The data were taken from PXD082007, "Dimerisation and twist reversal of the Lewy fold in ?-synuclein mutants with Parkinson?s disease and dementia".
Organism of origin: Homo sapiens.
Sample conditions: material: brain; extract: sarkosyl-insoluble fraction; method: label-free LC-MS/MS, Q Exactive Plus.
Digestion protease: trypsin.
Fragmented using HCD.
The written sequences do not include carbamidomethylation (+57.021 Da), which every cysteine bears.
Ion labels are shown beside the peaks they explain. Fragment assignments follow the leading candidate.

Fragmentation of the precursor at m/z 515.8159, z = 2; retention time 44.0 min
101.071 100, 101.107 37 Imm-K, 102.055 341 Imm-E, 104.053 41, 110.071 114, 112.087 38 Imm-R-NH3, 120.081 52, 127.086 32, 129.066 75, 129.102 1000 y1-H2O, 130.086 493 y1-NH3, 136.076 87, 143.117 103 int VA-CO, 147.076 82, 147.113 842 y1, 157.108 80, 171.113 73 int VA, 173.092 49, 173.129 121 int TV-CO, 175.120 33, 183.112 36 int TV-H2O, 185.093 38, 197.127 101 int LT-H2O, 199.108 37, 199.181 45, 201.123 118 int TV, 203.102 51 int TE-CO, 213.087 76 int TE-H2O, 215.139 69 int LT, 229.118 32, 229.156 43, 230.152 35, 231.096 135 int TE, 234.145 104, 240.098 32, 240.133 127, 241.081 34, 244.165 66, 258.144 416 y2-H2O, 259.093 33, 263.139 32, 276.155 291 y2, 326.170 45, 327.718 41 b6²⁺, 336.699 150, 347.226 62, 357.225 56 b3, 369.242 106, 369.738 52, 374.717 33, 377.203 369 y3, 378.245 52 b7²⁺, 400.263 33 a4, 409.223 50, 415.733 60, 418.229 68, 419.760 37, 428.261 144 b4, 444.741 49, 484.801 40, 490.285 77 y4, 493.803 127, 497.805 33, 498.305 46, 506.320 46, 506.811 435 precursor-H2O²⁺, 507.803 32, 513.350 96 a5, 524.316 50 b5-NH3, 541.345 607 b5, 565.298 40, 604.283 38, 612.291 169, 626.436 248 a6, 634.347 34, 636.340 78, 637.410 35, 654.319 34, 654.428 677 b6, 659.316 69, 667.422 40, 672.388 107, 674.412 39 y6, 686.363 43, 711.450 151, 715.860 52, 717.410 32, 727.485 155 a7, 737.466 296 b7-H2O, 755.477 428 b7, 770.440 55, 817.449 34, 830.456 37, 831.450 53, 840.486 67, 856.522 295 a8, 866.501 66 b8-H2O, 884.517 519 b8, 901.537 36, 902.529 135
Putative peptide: RTVALLTEK (99%)
Modified residues: none; Precursor mass error: -1.0 ppm; Explained intensity: 70%; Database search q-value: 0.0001; From protein: Mitochondrial inner membrane m-AAA protease component AFG3L2 (AFG3L2, Q9Y4W6); Position in protein: 711-719; Residues whose order the peaks leave open: R1-V3
Apparently also in the isolation window: RLVHQNSASDDAEASMISK (4+), giving y2 at 234.145; y3 at 347.226; b4 at 506.320; y5 at 565.298; y6 at 636.340